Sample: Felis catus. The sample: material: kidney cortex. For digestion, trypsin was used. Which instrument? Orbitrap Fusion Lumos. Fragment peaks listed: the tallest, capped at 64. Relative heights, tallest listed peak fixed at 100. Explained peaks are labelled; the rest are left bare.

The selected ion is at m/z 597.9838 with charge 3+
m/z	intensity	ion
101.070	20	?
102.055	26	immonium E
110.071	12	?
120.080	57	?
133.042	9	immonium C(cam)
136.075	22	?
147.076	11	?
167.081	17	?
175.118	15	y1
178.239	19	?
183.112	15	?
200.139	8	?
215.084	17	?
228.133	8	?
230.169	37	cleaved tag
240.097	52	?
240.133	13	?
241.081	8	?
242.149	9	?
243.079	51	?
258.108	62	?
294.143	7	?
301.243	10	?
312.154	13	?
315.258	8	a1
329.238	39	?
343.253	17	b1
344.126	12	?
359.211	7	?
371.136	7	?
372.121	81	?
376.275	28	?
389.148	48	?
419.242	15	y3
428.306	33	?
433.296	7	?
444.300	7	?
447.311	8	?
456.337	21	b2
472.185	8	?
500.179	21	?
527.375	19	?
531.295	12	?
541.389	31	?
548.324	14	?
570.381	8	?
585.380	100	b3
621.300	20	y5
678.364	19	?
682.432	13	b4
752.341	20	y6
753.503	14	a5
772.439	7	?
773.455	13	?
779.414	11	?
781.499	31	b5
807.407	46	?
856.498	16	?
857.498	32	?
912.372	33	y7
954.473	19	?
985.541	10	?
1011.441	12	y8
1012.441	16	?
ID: [TMT6plex]-LLEPVVC[Carbamidomethyl]MSDMLR (99%)
Modified residues: a TMT 6/10/11-plex tag on the N-terminus and carbamidomethylation on C7
Chemical formula: C74[13C]4H135N18[15N]O22S3
Calculated monoisotopic mass: 1790.9296 Da
Error: -0.0 ppm
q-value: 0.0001
Protein: vesicle-fusing ATPase (VPS4B, A0ABI7X8V3)